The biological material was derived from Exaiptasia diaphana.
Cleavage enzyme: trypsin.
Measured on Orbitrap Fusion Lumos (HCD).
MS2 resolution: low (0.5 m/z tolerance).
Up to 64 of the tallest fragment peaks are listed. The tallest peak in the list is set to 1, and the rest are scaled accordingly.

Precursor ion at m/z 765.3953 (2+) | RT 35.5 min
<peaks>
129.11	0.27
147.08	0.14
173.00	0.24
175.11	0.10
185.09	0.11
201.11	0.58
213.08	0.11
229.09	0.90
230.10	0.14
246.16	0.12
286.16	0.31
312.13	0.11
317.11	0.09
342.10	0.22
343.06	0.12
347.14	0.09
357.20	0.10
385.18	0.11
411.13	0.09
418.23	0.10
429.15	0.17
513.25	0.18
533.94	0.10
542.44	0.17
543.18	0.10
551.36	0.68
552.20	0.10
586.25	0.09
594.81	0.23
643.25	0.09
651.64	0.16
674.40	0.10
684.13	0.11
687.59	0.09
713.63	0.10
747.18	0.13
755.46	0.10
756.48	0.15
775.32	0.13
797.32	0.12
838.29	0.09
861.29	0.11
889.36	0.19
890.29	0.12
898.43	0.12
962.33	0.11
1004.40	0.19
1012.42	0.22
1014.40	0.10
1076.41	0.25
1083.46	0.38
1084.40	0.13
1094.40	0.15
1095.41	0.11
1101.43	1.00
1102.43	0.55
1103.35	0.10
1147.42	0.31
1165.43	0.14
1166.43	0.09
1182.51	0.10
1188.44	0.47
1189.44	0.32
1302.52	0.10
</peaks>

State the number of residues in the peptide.
The peptide has 14 residues.

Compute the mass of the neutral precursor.
Using (m/z − 1.00728) × 2, the mass is 1528.776 Da.

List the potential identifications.
VEISPDNTQQATVK
ID confidence: 0.99
Close rivals: none in contention

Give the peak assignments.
[(147.08, "y1"), (246.16, "y2"), (347.14, "y3"), (418.23, "y4"), (674.40, "y6"), (775.32, "y7"), (889.36, "y8"), (1004.40, "y9"), (1101.43, "y10"), (551.36, "y10^2+"), (1188.44, "y11"), (594.81, "y11^2+"), (229.09, "b2"), (342.10, "b3"), (429.15, "b4"), (129.11, "y1-H2O"), (411.13, "b4-H2O"), (838.29, "b8-H2O"), (1094.40, "b10-H2O"), (1165.43, "b11-H2O"), (201.11, "a2"), (756.48, "precursor-H2O^2+"), (890.29, "y8 13C"), (1102.43, "y10 13C"), (1189.44, "y11 13C")]

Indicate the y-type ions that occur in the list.
y1, y2, y3, y4, y6, y7, y8, y9, y10 and y11.

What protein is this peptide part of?
von Willebrand factor A domain-containing protein 5A (A0A913YFS8), residues 200 to 213.

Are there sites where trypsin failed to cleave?
Missed cleavages: none.

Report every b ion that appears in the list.
b2, b3 and b4.